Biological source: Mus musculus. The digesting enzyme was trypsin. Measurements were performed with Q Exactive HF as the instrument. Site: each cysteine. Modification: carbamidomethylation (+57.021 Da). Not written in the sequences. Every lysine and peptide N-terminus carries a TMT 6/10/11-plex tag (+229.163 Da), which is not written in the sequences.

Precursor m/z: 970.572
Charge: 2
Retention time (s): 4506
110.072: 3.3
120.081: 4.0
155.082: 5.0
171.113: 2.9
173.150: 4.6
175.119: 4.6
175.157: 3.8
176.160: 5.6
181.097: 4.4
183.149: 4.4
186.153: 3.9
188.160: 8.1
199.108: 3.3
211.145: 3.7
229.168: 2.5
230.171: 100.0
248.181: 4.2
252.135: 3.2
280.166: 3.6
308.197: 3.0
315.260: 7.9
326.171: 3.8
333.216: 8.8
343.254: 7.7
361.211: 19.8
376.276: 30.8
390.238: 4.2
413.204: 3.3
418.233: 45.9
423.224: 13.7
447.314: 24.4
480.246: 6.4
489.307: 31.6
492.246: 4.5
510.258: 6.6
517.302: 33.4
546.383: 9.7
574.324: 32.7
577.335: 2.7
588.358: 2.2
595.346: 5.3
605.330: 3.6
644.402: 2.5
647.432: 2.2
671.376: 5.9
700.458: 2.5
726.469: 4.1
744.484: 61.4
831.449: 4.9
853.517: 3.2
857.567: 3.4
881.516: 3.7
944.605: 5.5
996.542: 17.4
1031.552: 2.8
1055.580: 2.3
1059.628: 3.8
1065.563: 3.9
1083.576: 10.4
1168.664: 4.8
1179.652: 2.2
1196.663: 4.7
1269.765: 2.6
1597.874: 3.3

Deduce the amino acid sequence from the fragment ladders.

Charge 2+ and m/z 970.572 put the neutral mass of the precursor at 1939.129 Da.

y-ion ladder, read starting at the C-terminus, from H2O plus a proton (19.018):
y1 376.276: +357.258 = K(+229.16)
y2 447.314: +71.038 = A
y3 546.383: +99.069 = V
y4 647.432: +101.049 = T
y5 744.484: +97.052 = P
y6 857.567: +113.083 = L/I
y7 944.605: +87.038 = S
y8 1059.628: +115.023 = D
y10 1269.765: +210.137 = a mass that would fit L/I + P
End of the y ladder to MH+: 670.37 = residues not identified by this step

From the N-terminus, the b series, with one proton (1.007) as its origin:
b1 361.211: +360.204 = M with the terminal +229.16
b2 418.233: +57.022 = G
b3 517.302: +99.069 = V
b4 574.324: +57.022 = G
b5 671.376: +97.052 = P
b7 881.516: +210.140 = a mass that would fit L/I + P
b8 996.542: +115.026 = D
b9 1083.576: +87.034 = S
b10 1196.663: +113.087 = L/I

From these steps alone: MGVGP<gap 210.140>DSLPTVAK. Any L could be I.

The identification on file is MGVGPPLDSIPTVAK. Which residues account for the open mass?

- PL: calculated 210.137, observed 210.140
Whole peptide: calculated 1939.122 Da, measured 1939.129.

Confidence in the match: confident, 99%
Peak assignments: 155.082 = int GP, 171.113 = int VA, 181.097 = int PT-H2O, 183.149 = int PL-CO, 199.108 = int PT, 211.145 = int PL, 230.171 = cleaved tag, 252.135 = int GPP, 308.197 = int PPL, 326.171 = int PLD, 333.216 = a1, 361.211 = b1, 376.276 = y1, 390.238 = a2, 413.204 = int PLDS, 418.233 = b2, 423.224 = int PPLD, 447.314 = y2, 489.307 = a3, 510.258 = int PPLDS, 517.302 = b3, 546.383 = y3, 574.324 = b4, 647.432 = y4, 671.376 = b5, 726.469 = y5-H2O, 744.484 = y5, 853.517 = a7, 857.567 = y6, 881.516 = b7, 944.605 = y7, 996.542 = b8, 1055.580 = a9, 1059.628 = y8, 1065.563 = b9-H2O, 1083.576 = b9, 1168.664 = a10, 1196.663 = b10, 1269.765 = y10